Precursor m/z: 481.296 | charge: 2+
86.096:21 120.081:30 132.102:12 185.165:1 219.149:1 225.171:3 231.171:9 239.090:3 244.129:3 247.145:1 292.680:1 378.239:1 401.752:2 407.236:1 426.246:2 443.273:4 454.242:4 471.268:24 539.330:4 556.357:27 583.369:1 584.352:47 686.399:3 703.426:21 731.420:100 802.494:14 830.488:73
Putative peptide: RLSNIFVI
ID confidence: 0.60
Also possible: RISNIFVI, 0.40
Observed mass: 960.577 Da
Peaks accounted for for the first candidate: 86.096 [imm. L/I], 120.081 [imm. F], 132.102 [y1], 219.149 [internal-FV-CO], 231.171 [y2], 247.145 [internal-FV], 292.680 [b5(2+)], 378.239 [y3], 407.236 [b7-NH3(2+)], 443.273 [a4], 454.242 [b4-NH3], 471.268 [b4], 556.357 [a5], 584.352 [b5], 703.426 [a6], 731.420 [b6], 802.494 [a7], 830.488 [b7]

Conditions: Sampled organism(s): Homo sapiens. Sample conditions: run type: fraction series; strain: SK-N-MC expressing HLA-A*02:01; material: cells; health: Ewing sarcoma; treatment: untreated; extract: HLA class I peptides (bb7.2 immunoprecipitation); fraction: 6. Enzyme field: none; sample not digested. Instrument for these spectra: Orbitrap Fusion.